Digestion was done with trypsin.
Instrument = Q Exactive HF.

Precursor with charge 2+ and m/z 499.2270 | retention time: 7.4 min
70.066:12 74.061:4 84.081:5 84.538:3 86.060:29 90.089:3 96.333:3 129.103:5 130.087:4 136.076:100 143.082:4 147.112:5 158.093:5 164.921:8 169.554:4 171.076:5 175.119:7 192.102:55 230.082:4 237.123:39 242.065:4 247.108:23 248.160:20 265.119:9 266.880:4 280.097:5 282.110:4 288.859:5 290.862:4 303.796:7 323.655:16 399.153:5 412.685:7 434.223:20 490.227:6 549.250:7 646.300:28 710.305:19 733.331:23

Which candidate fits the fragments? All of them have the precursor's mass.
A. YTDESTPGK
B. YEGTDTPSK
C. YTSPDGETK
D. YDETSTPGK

Pick C, YTSPDGETK. Matches among the b and y ions: 3 for A, 1 for B, 8 for C and 1 for D.

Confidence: near certain
Matched peaks: imm P = 70.066; imm T = 74.061; imm K-NH3 = 84.081; y1-H2O = 129.103; y1-NH3 = 130.087; imm Y = 136.076; y1 = 147.112; a2 = 237.123; b2-H2O = 247.108; y2 = 248.160; b2 = 265.119; y6²⁺ = 323.655; y4 = 434.223; y5 = 549.250; y6 = 646.300; y7 = 733.331